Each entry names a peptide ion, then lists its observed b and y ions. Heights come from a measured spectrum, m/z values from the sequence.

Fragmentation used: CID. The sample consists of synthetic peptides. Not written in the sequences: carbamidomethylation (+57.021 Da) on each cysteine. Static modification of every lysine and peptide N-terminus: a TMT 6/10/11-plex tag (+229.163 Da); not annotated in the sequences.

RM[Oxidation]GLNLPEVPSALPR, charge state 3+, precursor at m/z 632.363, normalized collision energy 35
(965.541, 43) [y9] | (812.458, 29) [b13++] | (739.446, 29) [y7] | (640.378, 100) [y6] | (596.838, 71) [y11++] | (578.821, 100) [b8++] | (409.231, 29) [b5++] | (320.692, 14) [y6++]

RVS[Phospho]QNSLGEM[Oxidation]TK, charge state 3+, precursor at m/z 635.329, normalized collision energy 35
(1280.620, 1) [b9] | (1252.641, 2) [y9] | (1151.577, 1) [b8] | (1124.582, 9) [y8] | (1094.556, 4) [b7] | (1010.539, 18) [y7] | (981.472, 3) [b6] | (923.507, 25) [y6] | (894.440, 18) [b5] | (810.423, 100) [y5]
(780.397, 33) [b4] | (764.855, 9) [b11++] | (759.857, 3) [y11++] | (753.401, 20) [y4] | (714.331, 27) [b10++] | (710.323, 7) [y10++] | (652.338, 6) [b3] | (640.814, 13) [b9++] | (626.824, 47) [y9++] | (624.359, 46) [y3]
(576.292, 37) [b8++] | (547.781, 11) [b7++] | (505.773, 10) [y7++] | (491.239, 15) [b6++] | (485.340, 16) [b2] | (477.323, 59) [y2] | (462.257, 10) [y6++] | (447.723, 49) [b5++] | (405.715, 2) [y5++] | (390.702, 3) [b4++]
(386.271, 11) [b1] | (377.204, 13) [y4++] | (376.276, 47) [y1] | (326.673, 3) [b3++] | (312.683, 5) [y3++] | (243.174, 2) [b2++] | (193.639, 4) [b1++]

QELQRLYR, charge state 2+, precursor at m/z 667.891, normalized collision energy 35
(1160.662, 93) [b7] | (997.599, 7) [b6] | (977.553, 13) [y7] | (884.515, 20) [b5] | (848.510, 47) [y6] | (728.414, 27) [b4] | (607.367, 20) [y4] | (600.355, 27) [b3] | (580.835, 67) [b7++] | (499.303, 20) [b6++]
(489.280, 7) [y7++] | (487.271, 100) [b2] | (451.266, 27) [y3] | (442.761, 27) [b5++] | (358.229, 33) [b1] | (338.182, 13) [y2]

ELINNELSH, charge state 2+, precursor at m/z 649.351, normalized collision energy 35
(1142.625, 100) [b8] | (1055.593, 97) [b7] | (942.509, 56) [b6] | (939.489, 6) [y8] | (826.405, 3) [y7] | (813.467, 14) [b5] | (713.321, 7) [y6] | (699.424, 15) [b4] | (599.278, 7) [y5] | (585.381, 26) [b3]
(485.235, 6) [y4] | (472.297, 17) [b2] | (470.248, 3) [y8++] | (413.706, 3) [y7++] | (359.213, 8) [b1] | (357.164, 2) [y6++] | (356.193, 9) [y3] | (243.109, 29) [y2]